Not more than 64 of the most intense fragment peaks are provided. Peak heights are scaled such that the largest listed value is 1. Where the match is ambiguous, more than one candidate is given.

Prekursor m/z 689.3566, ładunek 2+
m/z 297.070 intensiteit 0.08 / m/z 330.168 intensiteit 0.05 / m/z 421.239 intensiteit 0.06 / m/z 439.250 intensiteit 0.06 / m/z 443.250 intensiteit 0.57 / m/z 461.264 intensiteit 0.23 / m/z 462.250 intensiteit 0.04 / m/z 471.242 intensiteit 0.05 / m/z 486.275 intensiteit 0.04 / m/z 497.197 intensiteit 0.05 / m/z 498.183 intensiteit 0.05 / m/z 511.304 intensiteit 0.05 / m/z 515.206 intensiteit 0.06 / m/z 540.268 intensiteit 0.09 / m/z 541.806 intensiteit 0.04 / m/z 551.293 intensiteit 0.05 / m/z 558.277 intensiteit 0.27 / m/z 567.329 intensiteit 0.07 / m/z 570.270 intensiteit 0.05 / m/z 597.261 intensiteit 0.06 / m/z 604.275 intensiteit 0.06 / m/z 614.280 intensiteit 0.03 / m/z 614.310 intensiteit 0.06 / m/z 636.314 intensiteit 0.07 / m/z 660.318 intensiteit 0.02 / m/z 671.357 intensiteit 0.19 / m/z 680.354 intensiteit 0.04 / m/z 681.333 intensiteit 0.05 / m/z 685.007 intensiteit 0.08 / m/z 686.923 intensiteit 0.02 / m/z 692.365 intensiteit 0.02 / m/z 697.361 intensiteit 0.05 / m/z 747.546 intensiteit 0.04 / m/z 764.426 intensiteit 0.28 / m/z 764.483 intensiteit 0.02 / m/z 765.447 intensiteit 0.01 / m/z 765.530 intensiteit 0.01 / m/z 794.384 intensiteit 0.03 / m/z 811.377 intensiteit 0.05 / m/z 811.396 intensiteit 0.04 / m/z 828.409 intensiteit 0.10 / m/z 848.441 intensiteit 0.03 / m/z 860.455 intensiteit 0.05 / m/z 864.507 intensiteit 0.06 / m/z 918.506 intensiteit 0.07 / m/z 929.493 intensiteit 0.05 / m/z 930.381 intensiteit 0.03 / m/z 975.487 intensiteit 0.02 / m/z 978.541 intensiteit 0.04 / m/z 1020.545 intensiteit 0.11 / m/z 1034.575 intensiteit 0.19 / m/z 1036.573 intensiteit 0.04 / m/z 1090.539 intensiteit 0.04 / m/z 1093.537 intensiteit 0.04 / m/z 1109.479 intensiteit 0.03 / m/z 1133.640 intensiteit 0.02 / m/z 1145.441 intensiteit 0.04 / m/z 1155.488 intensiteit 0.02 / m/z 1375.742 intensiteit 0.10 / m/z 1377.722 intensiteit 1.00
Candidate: EDVGNVK(+86.04)FDIR
Posterior probability: 90%
Explained intensity: 19%
From protein: Tubulin--tyrosine ligase-like protein 12 (Ttll12, Q3UDE2)
Position in protein: 457-467
Fragment matches:
497.197: b5-H2O
498.183: b5-NH3
515.206: b5
567.329: y9^2+
597.261: b6-NH3
614.280: b6
680.354: precursor-H2O^2+
764.426: y5
811.377: b7-NH3
828.409: b7
975.487: b8
1034.575: y8
1133.640: y9

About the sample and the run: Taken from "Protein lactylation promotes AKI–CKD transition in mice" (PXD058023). Species of origin: Mus musculus. Conditions of this sample: material: kidney. For digestion, trypsin was used. The peptides were measured on timsTOF Pro. Note that fragments of known charge are reported as if singly charged.